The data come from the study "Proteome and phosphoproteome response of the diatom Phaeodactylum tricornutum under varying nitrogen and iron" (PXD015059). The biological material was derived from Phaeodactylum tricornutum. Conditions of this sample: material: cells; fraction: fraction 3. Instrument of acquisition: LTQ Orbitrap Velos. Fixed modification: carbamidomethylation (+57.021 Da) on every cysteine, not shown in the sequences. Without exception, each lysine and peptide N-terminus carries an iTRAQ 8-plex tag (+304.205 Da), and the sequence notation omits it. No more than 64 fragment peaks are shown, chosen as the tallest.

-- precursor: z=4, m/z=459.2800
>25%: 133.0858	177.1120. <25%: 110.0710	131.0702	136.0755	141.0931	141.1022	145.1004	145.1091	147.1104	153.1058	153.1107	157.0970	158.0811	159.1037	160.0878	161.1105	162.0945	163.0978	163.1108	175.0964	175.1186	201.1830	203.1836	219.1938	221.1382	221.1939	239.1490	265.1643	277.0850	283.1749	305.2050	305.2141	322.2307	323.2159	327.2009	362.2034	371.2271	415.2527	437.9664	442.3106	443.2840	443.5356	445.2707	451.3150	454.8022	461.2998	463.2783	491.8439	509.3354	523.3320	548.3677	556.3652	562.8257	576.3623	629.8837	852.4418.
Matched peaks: nothing assigned
Matches: no confident match